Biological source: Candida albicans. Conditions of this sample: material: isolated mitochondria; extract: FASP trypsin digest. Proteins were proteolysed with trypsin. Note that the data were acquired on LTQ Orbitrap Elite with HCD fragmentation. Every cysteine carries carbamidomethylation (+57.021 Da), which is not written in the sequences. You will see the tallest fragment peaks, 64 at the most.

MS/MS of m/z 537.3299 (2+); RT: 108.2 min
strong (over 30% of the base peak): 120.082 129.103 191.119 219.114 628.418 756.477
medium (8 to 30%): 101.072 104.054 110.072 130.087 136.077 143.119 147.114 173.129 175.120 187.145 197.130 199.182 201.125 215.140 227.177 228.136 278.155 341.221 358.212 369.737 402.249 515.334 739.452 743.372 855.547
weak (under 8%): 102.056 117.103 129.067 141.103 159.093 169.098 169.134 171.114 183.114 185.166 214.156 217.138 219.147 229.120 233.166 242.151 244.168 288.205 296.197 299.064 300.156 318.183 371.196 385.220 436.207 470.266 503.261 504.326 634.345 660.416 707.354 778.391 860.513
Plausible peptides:
- AFVQILNIR - almost certain
Monoisotopic mass: 1072.6393 Da; Mass error: +5.5 ppm; Bonds covered: 7 of 8; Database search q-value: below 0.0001; Protein's organism: Candida albicans; Observed mass: 1072.645 Da; Order taken from the database: A1-F2
Fragment matches:
- 175.120: y1+ +R
- 288.205: y2+ +I
- 402.249: y3+ +N
- 515.334: y4+ +L
- 628.418: y5+ +I
- 756.477: y6+ +Q
- 855.547: y7+ +V
- 219.114: b2+ +AF
- 318.183: b3+ +V
- 385.220: y3-NH3+
- 739.452: y6-NH3+
- 191.119: a2+
- 199.182: internal IL-CO
- 214.156: internal QI-CO
- 227.177: internal IL
- 228.136: internal VQ
- 242.151: internal QI
- 341.221: internal VQI
- 101.072: immonium Q
- 120.082: immonium F